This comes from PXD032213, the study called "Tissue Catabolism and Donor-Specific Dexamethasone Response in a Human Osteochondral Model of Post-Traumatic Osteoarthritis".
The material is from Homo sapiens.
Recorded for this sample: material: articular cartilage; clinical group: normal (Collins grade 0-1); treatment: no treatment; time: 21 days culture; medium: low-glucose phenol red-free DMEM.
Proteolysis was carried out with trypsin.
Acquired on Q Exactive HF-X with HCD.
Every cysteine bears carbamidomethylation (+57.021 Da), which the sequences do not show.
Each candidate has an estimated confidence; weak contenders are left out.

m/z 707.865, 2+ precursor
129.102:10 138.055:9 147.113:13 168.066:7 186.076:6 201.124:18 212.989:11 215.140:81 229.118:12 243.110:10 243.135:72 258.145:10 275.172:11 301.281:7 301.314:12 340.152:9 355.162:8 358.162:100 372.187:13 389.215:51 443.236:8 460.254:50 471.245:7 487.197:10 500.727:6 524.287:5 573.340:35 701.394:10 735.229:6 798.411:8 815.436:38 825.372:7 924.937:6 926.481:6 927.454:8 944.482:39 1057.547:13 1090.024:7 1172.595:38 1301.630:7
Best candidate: LEDLENQLANQK
Assignment confidence: confident, 99%
Intensity explained: 85%
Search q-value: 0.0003
Protein match: Matrilin-4 (MATN4, O95460)
Residues: 611-622
Taxon: Homo sapiens
Neutral mass: 1413.715 Da
Residues whose order the peaks leave open: none
Peak annotations: 147.11 = y1 +K | 275.17 = y2 +Q | 389.22 = y3 +N | 460.25 = y4 +A | 573.34 = y5 +L | 701.39 = y6 +Q | 815.44 = y7 +N | 944.48 = y8 +E | 1172.60 = y10 +DL | 1301.63 = y11 +E | 243.14 = b2 +LE | 358.16 = b3 +D | 471.25 = b4 +L | 129.10 = y1-H2O | 258.15 = y2-NH3 | 372.19 = y3-NH3 | 798.41 = y7-NH3 | 926.48 = y8-H2O | 927.45 = y8-NH3 | 340.15 = b3-H2O | 825.37 = b7-NH3 | 215.14 = a2 | 201.12 = int. DL-CO | 229.12 = int. DL | 243.11 = int. NQ